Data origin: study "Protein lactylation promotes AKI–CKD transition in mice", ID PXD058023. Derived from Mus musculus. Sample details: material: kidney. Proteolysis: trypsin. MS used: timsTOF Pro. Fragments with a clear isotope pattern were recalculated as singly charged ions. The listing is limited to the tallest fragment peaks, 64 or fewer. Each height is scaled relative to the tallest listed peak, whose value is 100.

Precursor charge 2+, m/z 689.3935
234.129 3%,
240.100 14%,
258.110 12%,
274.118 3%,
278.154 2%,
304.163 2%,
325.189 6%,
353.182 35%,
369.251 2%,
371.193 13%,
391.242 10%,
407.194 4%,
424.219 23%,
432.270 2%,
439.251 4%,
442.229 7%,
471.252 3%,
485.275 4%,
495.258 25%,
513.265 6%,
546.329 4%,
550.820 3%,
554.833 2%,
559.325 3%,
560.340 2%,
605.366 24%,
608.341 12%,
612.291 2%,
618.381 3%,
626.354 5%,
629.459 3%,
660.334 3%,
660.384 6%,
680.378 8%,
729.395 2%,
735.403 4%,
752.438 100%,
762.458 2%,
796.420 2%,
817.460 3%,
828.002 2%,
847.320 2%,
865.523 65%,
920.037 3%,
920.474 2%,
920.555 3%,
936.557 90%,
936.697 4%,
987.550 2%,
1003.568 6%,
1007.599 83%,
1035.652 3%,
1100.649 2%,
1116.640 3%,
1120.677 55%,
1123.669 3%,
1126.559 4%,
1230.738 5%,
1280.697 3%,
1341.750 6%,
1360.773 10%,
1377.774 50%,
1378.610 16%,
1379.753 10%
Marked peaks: [(278.154, "y(2) +MK"), (391.242, "y(3) +L"), (605.366, "y(4) +K[hydroxyisobutyryl]"), (752.438, "y(5) +F"), (865.523, "y(6) +I"), (936.557, "y(7) +A"), (1007.599, "y(8) +A"), (1120.677, "y(9) +L"), (258.110, "b(2) +EQ"), (371.193, "b(3) +L"), (442.229, "b(4) +A"), (513.265, "b(5) +A"), (626.354, "b(6) +I"), (987.550, "b(8) +FK[hydroxyisobutyryl]"), (1100.649, "b(9) +L"), (550.820, "b(9) 2+"), (735.403, "y(5)-NH3"), (240.100, "b(2)-H2O"), (353.182, "b(3)-H2O"), (424.219, "b(4)-H2O"), (495.258, "b(5)-H2O"), (608.341, "b(6)-H2O"), (485.275, "b(8)-H2O 2+"), (680.378, "parent-H2O 2+"), (1377.774, "parent"), (369.251, "internal LAAI"), (546.329, "internal AIFK[hydroxyisobutyryl]")]
Peptide call: EQLAAIFK[hydroxyisobutyryl]LMK - 0.90
Modified residues: hydroxyisobutyrylation on K8
Calculated monoisotopic mass: 1376.7738 Da
Error: -1.0 ppm
Intensity explained: 82%
Backbone bonds with an ion: 8 of 10
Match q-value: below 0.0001
Order not fixed by the main ion series: E1-Q2, M10-K11